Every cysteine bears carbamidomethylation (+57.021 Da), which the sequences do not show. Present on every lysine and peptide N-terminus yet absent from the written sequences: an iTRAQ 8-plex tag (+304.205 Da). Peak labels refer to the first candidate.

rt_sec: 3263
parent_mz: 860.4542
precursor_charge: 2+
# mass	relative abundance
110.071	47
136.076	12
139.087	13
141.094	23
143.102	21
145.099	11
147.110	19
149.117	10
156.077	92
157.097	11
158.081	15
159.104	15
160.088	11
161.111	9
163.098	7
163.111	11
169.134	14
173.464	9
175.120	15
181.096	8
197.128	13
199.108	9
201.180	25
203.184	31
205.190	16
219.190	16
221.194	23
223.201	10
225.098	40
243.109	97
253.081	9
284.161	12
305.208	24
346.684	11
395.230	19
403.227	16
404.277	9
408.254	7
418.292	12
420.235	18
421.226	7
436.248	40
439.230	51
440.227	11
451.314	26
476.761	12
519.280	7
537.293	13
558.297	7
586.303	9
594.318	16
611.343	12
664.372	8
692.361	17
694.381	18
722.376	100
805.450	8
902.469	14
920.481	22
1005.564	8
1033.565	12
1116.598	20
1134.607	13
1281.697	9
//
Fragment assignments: y1 +H at 156.08, y2 +S at 243.11, y4 +PV at 439.23, y5 +F at 586.30, b1 +M at 436.25, b2 +T at 537.29, b3 +G at 594.32, b4 +Q at 722.38, b6 +PT at 920.48, b7 +I at 1033.57, b8 +T at 1134.61, b9 +F at 1281.70, y2-H2O at 225.10, y4-H2O at 421.23, b6-H2O at 902.47, b8-H2O at 1116.60, a1 at 408.25, a4 at 694.38, a7 at 1005.56, internal-PV-CO at 169.13, internal-PT-H2O at 181.10, internal-PV at 197.13, internal-PT at 199.11, internal-PVS at 284.16, immonium H at 110.07
Putative peptide: MTGQPTITFPVSH [0.99]
Mods: only the fixed ones
Precursor mass error: -1.7 ppm
Explained intensity: 55%
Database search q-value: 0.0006
Residues whose order the peaks leave open: P5-T6, P10-V11

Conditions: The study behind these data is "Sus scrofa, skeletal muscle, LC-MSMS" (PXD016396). Sample source (organism): Sus scrofa domesticus. Protein digestion was performed with trypsin. Precursors were fragmented using HCD; instrument: Orbitrap Fusion.